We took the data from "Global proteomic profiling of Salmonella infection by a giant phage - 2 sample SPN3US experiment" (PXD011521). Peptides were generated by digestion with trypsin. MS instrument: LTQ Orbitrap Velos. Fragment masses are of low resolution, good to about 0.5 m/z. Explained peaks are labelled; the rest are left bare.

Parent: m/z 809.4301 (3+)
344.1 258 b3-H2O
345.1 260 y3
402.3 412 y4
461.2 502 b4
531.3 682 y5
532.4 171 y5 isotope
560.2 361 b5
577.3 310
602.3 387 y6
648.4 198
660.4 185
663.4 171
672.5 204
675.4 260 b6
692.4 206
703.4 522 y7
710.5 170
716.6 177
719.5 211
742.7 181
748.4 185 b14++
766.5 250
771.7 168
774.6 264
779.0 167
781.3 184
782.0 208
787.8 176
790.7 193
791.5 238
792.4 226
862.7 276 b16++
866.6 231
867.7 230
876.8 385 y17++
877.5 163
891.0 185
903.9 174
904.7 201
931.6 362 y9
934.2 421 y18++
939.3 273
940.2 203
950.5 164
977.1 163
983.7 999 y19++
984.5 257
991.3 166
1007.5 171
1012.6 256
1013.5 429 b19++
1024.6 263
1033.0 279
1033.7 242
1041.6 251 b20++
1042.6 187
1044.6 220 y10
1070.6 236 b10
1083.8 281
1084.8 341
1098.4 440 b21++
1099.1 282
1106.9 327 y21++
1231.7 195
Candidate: [Acetyl]-ATFVVDPQGIIQAIEVTAEGIGR - 0.85
Elemental formula: C108H176N28O35 | Theoretical neutral mass: 2425.2853 Da | Precursor mass error: -6.9 ppm | Cleavages seen: 13 of 22 | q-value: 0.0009 | Observed mass: 2425.268 Da